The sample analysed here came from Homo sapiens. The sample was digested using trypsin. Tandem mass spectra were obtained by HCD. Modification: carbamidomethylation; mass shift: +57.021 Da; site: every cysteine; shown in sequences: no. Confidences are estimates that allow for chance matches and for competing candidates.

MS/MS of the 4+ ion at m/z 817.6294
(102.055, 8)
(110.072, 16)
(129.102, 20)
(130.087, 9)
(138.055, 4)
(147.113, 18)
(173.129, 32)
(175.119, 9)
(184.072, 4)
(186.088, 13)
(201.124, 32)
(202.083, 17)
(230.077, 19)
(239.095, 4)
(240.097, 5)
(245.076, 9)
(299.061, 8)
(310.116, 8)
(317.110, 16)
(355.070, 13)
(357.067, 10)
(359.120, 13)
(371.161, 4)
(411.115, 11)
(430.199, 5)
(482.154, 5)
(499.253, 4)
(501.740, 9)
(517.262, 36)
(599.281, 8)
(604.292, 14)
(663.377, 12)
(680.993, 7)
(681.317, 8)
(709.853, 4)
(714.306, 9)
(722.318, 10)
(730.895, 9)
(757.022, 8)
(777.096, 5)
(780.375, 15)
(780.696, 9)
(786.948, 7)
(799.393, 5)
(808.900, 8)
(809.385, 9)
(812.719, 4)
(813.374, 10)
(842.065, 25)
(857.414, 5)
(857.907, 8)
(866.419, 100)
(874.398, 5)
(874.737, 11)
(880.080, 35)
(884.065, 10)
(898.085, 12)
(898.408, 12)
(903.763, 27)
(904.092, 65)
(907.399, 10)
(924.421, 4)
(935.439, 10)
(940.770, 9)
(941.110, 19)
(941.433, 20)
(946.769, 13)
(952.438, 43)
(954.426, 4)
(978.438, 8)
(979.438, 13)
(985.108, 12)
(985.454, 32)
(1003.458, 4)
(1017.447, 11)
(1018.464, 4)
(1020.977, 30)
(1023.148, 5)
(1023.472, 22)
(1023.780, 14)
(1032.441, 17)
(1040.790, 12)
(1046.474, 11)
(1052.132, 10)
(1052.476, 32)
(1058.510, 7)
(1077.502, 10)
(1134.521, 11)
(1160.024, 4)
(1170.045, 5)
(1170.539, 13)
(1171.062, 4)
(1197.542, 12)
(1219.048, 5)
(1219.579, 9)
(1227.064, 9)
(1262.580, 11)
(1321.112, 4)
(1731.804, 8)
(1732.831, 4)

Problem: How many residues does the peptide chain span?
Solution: Length: 31 residues.

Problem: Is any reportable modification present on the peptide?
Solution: No, nothing to report.

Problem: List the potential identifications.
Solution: ISNDEANANANLHGDPSENYRGPQVSPGSEK
Conf.: 0.99

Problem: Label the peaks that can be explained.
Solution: 147.113 [y1 +K]; 517.262 [y5]; 604.292 [y6 +S]; 709.853 [y13^2]; 1731.804 [y16 +PSE]; 866.419 [y16^2]; 952.438 [y18^2 +GD]; 1020.977 [y19^2 +H]; 680.993 [y19^3]; 1077.502 [y20^2 +L]; 1134.521 [y21^2 +N]; 1170.045 [y22^2 +A]; 780.375 [y22^3]; 1227.064 [y23^2 +N]; 1262.580 [y24^2 +A]; 842.065 [y24^3]; 880.080 [y25^3 +N]; 903.763 [y26^3 +A]; 946.769 [y27^3 +E]; 985.108 [y28^3 +D]; 1023.148 [y29^3 +N]; 1052.132 [y30^3 +S]; 201.124 [b2 +IS]; 430.199 [b4 +ND]; 1170.539 [b22^2]; 1219.048 [b23^2 +P]; 129.102 [y1-H2O]; 130.087 [y1-NH3]; 499.253 [y5-H2O]; 808.900 [y15-H2O^2]; 809.385 [y15-NH3^2]; 857.414 [y16-H2O^2]; 857.907 [y16-NH3^2]; 173.129 [a2]; 813.374 [parent-NH3^4]; 184.072 [int SN-H2O]; 186.088 [int AN]; 202.083 [int SN]; 230.077 [int ND]; 245.076 [int DE]; 310.116 [int HGD]; 317.110 [int SND]; 359.120 [int NDE]; 102.055 [imm E]; 110.072 [imm H]; 904.092 [y26^3 isotope]

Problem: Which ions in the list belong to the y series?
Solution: y1, y5, y6, y13, y16, y18, y19, y20, y21, y22, y23, y24, y25, y26, y27, y28, y29 and y30.

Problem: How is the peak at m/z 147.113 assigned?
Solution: mz=147.113; ion=y1; description=the last residue (K), charge 1+